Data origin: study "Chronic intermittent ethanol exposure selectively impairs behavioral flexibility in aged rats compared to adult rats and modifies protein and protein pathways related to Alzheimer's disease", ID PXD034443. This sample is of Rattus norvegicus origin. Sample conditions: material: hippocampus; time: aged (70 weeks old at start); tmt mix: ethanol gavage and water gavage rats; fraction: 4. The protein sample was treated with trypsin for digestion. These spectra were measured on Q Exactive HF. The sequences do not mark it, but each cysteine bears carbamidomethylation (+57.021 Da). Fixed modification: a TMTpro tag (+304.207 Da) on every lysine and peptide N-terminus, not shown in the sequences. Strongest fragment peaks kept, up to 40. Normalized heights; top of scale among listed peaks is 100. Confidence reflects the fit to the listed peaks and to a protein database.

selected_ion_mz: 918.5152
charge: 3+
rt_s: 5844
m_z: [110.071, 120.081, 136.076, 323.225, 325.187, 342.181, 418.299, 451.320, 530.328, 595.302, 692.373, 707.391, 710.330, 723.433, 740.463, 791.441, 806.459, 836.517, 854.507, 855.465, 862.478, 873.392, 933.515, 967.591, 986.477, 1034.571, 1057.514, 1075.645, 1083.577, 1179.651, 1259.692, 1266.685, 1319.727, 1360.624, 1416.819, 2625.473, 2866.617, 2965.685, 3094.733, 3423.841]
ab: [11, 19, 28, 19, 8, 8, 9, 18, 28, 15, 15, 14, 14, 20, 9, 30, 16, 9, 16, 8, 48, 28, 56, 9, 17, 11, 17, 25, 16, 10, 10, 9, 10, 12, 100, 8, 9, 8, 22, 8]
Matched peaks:
* 451.32 = y1
* 723.43 = y4
* 836.52 = y5
* 1075.65 = y8
* 1416.82 = y11
* 418.30 = b1
* 692.37 = b3
* 791.44 = b4
* 862.48 = b5
* 933.52 = b6
* 1179.65 = b8
* 1266.69 = b9
* 342.18 = internal PPF
* 120.08 = imm. F
Match: INCVAAVFSAPPFPAAIGSQK, probability 0.99
Modifications: only the fixed ones; Chemical formula: C114[13C]14H203N27[15N]4O33S; Theoretical neutral mass: 2752.5231 Da; Intensity explained: 50%; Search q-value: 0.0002; Organism: Rattus norvegicus; Precursor neutral mass: 2752.524 Da; Residues the ladder does not order: N2-C3, V7-F8, P11-F13, P14-A16, G18-Q20